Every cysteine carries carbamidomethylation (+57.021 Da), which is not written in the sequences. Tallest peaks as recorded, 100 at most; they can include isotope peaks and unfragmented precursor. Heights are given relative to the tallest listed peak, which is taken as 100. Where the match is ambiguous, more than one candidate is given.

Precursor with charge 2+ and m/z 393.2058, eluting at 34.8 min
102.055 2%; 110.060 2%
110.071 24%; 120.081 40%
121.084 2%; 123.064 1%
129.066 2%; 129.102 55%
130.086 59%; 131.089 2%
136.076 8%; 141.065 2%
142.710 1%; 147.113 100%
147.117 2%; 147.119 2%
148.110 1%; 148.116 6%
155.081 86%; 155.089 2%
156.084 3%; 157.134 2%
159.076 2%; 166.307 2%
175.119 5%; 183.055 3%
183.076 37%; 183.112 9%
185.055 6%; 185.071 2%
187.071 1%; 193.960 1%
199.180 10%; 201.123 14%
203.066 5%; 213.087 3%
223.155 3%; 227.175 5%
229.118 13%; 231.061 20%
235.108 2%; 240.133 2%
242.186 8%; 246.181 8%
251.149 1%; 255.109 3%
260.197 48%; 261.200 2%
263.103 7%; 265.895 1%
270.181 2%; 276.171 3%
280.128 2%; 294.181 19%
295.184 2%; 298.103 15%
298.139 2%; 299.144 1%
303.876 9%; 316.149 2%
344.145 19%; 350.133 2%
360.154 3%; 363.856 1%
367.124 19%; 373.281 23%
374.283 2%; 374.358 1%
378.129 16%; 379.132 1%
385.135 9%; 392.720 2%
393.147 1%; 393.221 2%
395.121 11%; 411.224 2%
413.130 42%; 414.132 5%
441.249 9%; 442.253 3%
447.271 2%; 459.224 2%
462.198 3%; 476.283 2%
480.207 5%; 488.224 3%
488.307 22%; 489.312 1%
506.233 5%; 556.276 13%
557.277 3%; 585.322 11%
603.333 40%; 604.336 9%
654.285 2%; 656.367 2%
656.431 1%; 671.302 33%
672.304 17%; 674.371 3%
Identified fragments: y(1) = 147.113, y(2) = 260.197, y(3) = 373.281, y(4) = 488.307, y(5) = 603.333, y(6) = 674.371, b(2) = 183.076, b(3) = 298.103, b(4) = 413.130, y(1)-H2O = 129.102, y(1)-NH3 = 130.086, y(2)-H2O = 242.186, y(5)-H2O = 585.322, b(4)-H2O = 395.121, a(2) = 155.081, a(4) = 385.135, int. AD-CO = 159.076, int. AD = 187.071, int. LL-CO = 199.180, int. DL-CO = 201.123, int. DD-CO = 203.066, int. LL = 227.175, int. DL = 229.118, int. DD = 231.061, int. DDL = 344.145, y(1)-NH3+i = 131.089, a(2)+i = 156.084, y(2)+i = 261.200, y(3)+i = 374.283, b(4)+i = 414.132, y(4)+i = 489.312, y(5)+i = 604.336
Potential peptides:
  (pyro)-QADDLLK (0.99)
Modified residues: cyclisation to pyroglutamate on the N-terminus; Monoisotopic mass: 784.3967 Da; Backbone bonds with an ion: 6 of 6; Precursor neutral mass: 784.397 Da; Residues the ladder does not order: none

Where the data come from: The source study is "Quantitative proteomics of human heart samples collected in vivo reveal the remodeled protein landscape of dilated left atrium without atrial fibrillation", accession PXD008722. Sampled organism(s): Homo sapiens. Sample details: material: right atrium biopsy; clinical group: mitral valve regurgitation; fraction: 10. Digestion enzyme: trypsin. How were the spectra acquired? On Q Exactive, using HCD.